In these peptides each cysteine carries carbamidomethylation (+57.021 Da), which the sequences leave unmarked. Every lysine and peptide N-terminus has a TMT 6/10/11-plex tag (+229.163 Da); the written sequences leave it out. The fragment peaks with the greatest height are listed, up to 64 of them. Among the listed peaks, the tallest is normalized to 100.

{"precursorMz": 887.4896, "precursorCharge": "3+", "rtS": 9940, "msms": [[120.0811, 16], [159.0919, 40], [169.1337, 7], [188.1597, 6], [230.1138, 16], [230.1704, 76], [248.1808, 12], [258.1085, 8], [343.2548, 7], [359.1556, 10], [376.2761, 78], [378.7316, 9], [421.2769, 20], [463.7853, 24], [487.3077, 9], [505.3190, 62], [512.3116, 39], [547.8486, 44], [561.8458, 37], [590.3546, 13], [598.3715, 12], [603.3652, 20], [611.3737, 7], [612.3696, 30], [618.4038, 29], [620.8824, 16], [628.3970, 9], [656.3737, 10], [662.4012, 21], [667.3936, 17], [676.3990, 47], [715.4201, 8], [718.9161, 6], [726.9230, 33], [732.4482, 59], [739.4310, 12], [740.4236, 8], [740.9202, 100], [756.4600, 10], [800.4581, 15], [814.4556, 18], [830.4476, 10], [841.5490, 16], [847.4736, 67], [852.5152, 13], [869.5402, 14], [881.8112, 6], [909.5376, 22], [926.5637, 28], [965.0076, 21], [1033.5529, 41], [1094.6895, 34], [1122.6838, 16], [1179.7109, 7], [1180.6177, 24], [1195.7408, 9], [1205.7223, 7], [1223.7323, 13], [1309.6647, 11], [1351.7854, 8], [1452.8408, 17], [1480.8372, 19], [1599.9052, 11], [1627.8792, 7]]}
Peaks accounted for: 376.2761 [y1+] | 505.3190 [y2+] | 618.4038 [y3+] | 732.4482 [y4+] | 847.4736 [y5+] | 1033.5529 [y6+] | 1180.6177 [y7+] | 1309.6647 [y8+] | 343.2548 [b1+] | 628.3970 [b3+] | 756.4600 [b4+] | 378.7316 [b4++] | 869.5402 [b5+] | 926.5637 [b6+] | 463.7853 [b6++] | 512.3116 [b7++] | 1122.6838 [b8+] | 561.8458 [b8++] | 1223.7323 [b9+] | 612.3696 [b9++] | 1351.7854 [b10+] | 676.3990 [b10++] | 1480.8372 [b11+] | 740.9202 [b11++] | 814.4556 [b12++] | 965.0076 [b14++] | 487.3077 [y2-H2O+] | 715.4201 [y4-NH3+] | 830.4476 [y5-NH3+] | 611.3737 [b3-NH3+] | 739.4310 [b4-NH3+] | 852.5152 [b5-NH3+] | 909.5376 [b6-NH3+] | 1205.7223 [b9-H2O+] | 603.3652 [b9-H2O++] | 667.3936 [b10-H2O++] | 841.5490 [a5+] | 1094.6895 [a8+] | 1195.7408 [a9+] | 1452.8408 [a11+] | 881.8112 [p-NH3+++] | 230.1138 [int. TQ] | 258.1085 [int. EQ] | 359.1556 [int. TQE] | 120.0811 [imm. F] | 159.0919 [imm. W] | 230.1704 [tag ion]
Top hit: LREQLGPVTQEFWDNLEK (very strong)
Modified residues: only the fixed ones | Chemical formula: C115[13C]8H192N28[15N]2O35 | Calculated mass: 2659.4375 Da | Precursor mass error: +3.5 ppm | Organism: Homo sapiens | Observed mass: 2659.447 Da | Order not shown by the fragments: R2-E3

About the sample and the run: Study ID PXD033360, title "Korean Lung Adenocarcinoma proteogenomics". The sample comes from Homo sapiens. Conditions of this sample: material: lung tissue; clinical group: never-smoker lung adenocarcinoma without EGFR or ALK alteration; extract: tryptic peptides, high-pH reversed-phase fraction, global proteome; fraction: 21. Protein digestion was performed with trypsin. MS instrument: Q Exactive | fragmentation: HCD.